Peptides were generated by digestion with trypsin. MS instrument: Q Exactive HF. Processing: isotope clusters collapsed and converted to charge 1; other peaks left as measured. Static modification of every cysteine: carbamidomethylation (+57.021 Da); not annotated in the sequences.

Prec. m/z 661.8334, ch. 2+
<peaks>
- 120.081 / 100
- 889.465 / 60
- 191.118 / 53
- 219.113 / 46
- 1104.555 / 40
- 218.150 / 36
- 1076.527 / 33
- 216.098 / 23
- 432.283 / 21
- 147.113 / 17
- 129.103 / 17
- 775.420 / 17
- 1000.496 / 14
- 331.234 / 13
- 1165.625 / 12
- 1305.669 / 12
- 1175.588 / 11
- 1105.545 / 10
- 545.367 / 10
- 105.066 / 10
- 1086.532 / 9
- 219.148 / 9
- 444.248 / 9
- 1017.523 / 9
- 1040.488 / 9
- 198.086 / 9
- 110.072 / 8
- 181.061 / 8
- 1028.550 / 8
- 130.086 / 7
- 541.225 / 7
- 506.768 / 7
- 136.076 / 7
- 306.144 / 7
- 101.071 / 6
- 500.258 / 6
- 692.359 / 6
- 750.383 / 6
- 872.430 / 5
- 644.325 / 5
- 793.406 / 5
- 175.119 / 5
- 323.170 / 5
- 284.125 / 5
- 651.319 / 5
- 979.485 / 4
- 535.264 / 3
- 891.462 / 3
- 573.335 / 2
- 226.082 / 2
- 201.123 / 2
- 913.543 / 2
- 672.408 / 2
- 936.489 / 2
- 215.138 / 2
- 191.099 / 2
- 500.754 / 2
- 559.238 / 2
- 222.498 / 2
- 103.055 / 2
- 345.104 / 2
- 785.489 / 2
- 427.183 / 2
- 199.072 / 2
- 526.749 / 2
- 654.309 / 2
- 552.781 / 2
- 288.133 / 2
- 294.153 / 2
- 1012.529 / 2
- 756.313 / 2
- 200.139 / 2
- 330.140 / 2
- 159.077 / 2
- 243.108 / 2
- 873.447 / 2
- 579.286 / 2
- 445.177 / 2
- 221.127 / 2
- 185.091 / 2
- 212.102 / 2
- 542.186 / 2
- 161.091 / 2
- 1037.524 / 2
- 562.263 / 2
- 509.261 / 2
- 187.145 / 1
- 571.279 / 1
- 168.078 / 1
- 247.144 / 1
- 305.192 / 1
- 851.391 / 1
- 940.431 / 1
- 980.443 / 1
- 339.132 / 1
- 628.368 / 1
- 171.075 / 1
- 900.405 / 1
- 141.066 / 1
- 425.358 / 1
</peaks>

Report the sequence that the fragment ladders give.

Charge 2+ and m/z 661.8334 put the neutral mass of the precursor at 1321.652 Da.

Start at 19.018 (water plus a proton) and follow the y series from the C-terminus:
y1 147.113: +128.095 = K
y2 218.150: +71.037 = A
y3 331.234: +113.084 = L/I
y4 432.283: +101.049 = T
y5 545.367: +113.084 = L/I
y7 775.420: +230.053 = perhaps D + D
y8 889.465: +114.045 = N
y9 1017.523: +128.058 = Q
y10 1104.555: +87.032 = S
y11 1175.588: +71.033 = A
From: last y ion; to: whole peptide (MH+); difference: 147.07 = F

The b series is read from the N-terminus and starts from a proton (1.007):
b2 219.113: +218.106 = perhaps A + F (order unknown)
b3 306.144: +87.031 = S

These steps get as far as FASQN[230.053 Da]LTLAK, leaving the gaps open. I and L are not distinguished.

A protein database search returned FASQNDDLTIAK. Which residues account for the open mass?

Gap 230.053 -> DD (230.054)
Its calculated mass is 1321.651 Da, and the precursor gives 1321.652.

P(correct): 0.99
Ion assignments:
101.071  imm. Q
120.081  imm. F
129.103  y1-H2O
130.086  y1-NH3
141.066  internal AS-H2O
147.113  y1
159.077  internal AS
187.145  internal LT-CO
191.118  a2
198.086  internal SQ-H2O
200.139  y2-H2O
201.123  y2-NH3
215.138  internal LT
216.098  internal SQ
218.150  y2
219.113  b2
243.108  internal QN
288.133  b3-H2O
306.144  b3
330.140  internal SQN
331.234  y3
345.104  internal NDD
432.283  y4
500.258  y9-H2O(2+)
500.754  y9-NH3(2+)
509.261  y9(2+)
545.367  y5
552.781  y10(2+)
775.420  y7
872.430  y8-NH3
889.465  y8
1000.496  y9-NH3
1017.523  y9
1104.555  y10
1175.588  y11